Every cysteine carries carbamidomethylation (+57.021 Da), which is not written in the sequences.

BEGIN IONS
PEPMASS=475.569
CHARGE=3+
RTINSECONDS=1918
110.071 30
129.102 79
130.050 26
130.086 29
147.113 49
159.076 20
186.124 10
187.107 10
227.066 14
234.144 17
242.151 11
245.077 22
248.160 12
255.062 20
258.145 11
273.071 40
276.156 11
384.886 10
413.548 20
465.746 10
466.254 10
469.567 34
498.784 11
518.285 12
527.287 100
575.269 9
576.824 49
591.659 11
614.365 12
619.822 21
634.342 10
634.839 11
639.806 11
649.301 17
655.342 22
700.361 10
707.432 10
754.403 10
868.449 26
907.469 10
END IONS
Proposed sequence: [Acetyl]-DDVGKNVHELEK
How sure: 90%
Modifications: acetylation on the N-terminus | Elemental formula: C60H97N17O23 | Backbone bonds with an ion: 10 of 11 | Measured neutral mass: 1423.685 Da | Residues the ladder does not order: E9-L10
Ions assigned:
527.287 → y(9)^2+
129.102 → y(1)-18
147.113 → y(1)
576.824 → y(10)^2+
273.071 → b(2)
469.567 → p-18^3+
110.071 → H immonium
130.086 → y(1)-17
130.050 → a(1)
868.449 → y(7)
245.077 → a(2)
655.342 → y(5)
255.062 → b(2)-18
518.285 → y(4)
639.806 → b(11)^2+
634.839 → y(11)^2+ M+1
276.156 → y(2)
498.784 → y(8)^2+
258.145 → y(2)-18
186.124 → internal GK
754.403 → y(6)
634.342 → y(11)^2+
384.886 → y(10)^3+

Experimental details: The sample was obtained from Homo sapiens. Proteins were digested with trypsin. Precursors were fragmented using HCD.